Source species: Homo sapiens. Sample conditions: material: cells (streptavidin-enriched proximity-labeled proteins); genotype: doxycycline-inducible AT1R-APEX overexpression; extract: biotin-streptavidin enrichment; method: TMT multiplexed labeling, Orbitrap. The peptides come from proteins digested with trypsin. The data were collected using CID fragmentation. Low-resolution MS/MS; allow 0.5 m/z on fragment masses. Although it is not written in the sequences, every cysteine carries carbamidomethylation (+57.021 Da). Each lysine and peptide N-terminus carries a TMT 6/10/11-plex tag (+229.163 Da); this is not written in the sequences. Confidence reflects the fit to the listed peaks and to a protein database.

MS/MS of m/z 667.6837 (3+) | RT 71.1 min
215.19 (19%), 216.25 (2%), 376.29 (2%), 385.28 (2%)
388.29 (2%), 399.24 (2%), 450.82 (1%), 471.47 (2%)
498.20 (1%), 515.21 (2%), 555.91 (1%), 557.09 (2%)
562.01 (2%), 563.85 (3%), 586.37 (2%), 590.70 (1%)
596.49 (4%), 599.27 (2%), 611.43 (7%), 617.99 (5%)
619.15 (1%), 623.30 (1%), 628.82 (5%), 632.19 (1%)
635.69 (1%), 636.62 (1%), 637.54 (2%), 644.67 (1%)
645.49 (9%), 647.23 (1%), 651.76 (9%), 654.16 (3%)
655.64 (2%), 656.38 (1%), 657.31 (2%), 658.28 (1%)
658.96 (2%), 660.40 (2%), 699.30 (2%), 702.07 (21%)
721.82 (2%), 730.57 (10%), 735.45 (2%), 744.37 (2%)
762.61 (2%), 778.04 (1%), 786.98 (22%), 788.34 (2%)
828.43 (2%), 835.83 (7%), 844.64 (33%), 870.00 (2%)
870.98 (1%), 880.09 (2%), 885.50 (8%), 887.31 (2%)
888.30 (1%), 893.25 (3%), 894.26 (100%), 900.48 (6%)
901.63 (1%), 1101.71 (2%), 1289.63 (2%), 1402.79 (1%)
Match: GTPTAENPEYLGLDVPV - 90%
Mods: only the fixed ones | Molecular formula: C87[13C]4H142N19[15N]O30 | Mass error: -0.6 ppm | Bond coverage: 10 of 16 | From protein: Receptor tyrosine-protein kinase erbB-2 (ERBB2, P04626) | Species: Homo sapiens | Precursor neutral mass: 2000.029 Da
Fragment annotation: y2 (215.19), y6 (599.27), b4 (586.37), b5 (657.31), b7 (900.48), b9²⁺ (563.85), b10 (1289.63), b10²⁺ (645.49), b11²⁺ (702.07), b12²⁺ (730.57), b13²⁺ (786.98), b14²⁺ (844.64), b15²⁺ (894.26), b7+i (901.63)